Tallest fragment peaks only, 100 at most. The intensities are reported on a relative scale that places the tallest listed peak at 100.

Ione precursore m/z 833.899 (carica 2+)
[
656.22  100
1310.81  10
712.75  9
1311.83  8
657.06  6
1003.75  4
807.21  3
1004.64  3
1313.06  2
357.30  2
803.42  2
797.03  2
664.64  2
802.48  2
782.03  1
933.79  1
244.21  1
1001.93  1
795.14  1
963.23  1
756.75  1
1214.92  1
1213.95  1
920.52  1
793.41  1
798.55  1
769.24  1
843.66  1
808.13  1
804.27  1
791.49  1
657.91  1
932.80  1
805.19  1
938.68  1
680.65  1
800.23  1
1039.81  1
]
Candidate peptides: {"DQLPPIC[Carbamidomethyl]YNYEVR": "99%"}
Theoretical neutral mass: 1665.7821 Da | Share of listed intensity explained: 74% | Cleavages seen: 3 of 12 | Neutral mass: 1665.783 Da | Order not fixed by the main ion series: D1-Q2, P4-I6, C7-R13
Fragment annotation:
656.22: y10^2
1310.81: y10
712.75: y11^2
1311.83: y10 13C
1003.75: y7
1004.64: y7 13C
357.30: b3

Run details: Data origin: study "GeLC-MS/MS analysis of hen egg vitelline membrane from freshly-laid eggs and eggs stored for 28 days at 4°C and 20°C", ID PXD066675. The sample was taken from Gallus gallus. Sample details: strain: Lohmann Tradition laying hens; material: egg vitelline membrane; time: 28 days storage; treatment: storage at 4 °C. Peptides were generated by digestion with trypsin. Instrument for these spectra: LTQ Orbitrap Velos. Expect fragment mass errors of up to 0.5 m/z.